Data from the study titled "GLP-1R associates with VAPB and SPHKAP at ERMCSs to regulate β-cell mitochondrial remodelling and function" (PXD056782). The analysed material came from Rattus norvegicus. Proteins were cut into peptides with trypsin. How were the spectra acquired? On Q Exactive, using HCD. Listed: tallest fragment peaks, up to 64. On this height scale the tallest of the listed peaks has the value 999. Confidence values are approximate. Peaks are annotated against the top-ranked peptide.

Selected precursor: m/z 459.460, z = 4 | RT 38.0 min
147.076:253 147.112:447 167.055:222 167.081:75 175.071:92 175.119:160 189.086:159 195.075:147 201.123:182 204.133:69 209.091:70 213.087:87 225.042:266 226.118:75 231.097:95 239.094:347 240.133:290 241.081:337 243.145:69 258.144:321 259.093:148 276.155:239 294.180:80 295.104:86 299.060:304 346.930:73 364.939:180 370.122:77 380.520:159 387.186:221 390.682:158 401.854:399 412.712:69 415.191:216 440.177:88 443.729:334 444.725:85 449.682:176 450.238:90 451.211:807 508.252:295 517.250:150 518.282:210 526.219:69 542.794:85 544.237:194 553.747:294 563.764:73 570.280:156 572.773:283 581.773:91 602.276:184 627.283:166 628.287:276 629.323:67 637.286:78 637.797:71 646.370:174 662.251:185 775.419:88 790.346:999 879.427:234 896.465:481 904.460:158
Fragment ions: y1 +K (147.112), y2 +E (276.155), y4 +LE (518.282), y5 +K (646.370), y6 +E (775.419), y7 +E (904.460), y8²⁺ +E (517.250), y9²⁺ +E (581.773), b2 +NK (243.145), b4 +GD (415.191), b5 +E (544.237), y2-H2O (258.144), y3-H2O (387.186), y7-H2O²⁺ (443.729), y8-H2O²⁺ (508.252), y9-H2O²⁺ (572.773), y10-H2O²⁺ (637.286), b2-NH3 (226.118), b5-H2O (526.219)
Interpretation: NKGDEEEEEEKLEEK
Match confidence: very strong
Other contenders: nothing close
PTMs: none
Calculated mass: 1833.8116 Da
Explained intensity: 29%
Bond coverage: 11 of 14
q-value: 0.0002
Organism: Rattus norvegicus
Measured neutral mass: 1833.811 Da